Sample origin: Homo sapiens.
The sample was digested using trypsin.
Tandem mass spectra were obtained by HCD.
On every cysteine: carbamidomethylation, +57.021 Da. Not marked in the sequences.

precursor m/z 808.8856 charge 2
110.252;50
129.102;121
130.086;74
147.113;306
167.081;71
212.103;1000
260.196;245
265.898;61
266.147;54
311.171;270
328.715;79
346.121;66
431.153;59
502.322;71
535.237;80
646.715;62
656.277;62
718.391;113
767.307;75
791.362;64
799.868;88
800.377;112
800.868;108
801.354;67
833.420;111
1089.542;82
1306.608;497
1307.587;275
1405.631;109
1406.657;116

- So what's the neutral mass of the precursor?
  Applying (m/z − 1.00728) × 2 yields 1615.757 Da.

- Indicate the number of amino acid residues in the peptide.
  A total of 14 residues.

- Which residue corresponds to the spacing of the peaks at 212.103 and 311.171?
  The difference is 99.068, which corresponds to valine (V), residue mass 99.068.

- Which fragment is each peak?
  129.10 = y1-18, 130.09 = y1-17, 147.11 = y1, 212.10 = b2, 260.20 = y2, 311.17 = b3, 346.12 = int. SEE, 502.32 = y4, 656.28 = b6, 718.39 = y6, 767.31 = b7-17, 799.87 = precursor-18^2, 800.38 = precursor-17^2, 833.42 = y7, 1089.54 = y9, 1306.61 = y11

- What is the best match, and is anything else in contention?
  PNVGCQQDSEELLK
Assignment confidence: very strong

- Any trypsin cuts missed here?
  Count: 0.

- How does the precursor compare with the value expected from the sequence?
  m/z calculated: 808.8829. Resulting error: +3.4 ppm.

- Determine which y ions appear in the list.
  y1, y2, y4, y6, y7, y9 and y11.